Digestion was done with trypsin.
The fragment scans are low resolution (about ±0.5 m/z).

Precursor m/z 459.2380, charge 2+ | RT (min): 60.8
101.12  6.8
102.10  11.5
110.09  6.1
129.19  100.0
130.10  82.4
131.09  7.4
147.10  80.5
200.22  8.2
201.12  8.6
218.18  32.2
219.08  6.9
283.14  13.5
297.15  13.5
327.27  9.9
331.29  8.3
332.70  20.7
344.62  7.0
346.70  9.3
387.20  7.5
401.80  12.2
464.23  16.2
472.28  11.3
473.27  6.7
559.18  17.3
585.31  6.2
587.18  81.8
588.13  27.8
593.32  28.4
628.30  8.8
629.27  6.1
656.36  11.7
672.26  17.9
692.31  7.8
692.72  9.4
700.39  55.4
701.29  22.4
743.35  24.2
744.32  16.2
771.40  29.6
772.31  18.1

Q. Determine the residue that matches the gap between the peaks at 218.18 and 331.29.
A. gap=113.11; residue=leucine or isoleucine (L/I); residue mass=113.08

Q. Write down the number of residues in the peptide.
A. A total of 8 residues.

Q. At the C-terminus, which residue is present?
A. Lysine (K)

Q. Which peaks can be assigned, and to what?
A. y(1)+ +K at 147.10; y(2)+ +A at 218.18; y(3)+ +I at 331.29; y(7)++ at 401.80; b(3)+ +DRD at 387.20; b(5)+ +EA at 587.18; b(6)+ +I at 700.39; b(7)+ +A at 771.40; y(1)-H2O+ at 129.19; y(2)-H2O+ at 200.22; y(2)-NH3+ at 201.12; y(6)-H2O+ at 628.30; a(7)+ at 743.35; b(5)+ isotope at 588.13; b(6)+ isotope at 701.29; b(7)+ isotope at 772.31

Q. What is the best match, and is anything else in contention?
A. DRDEAIAK (confidence 99%)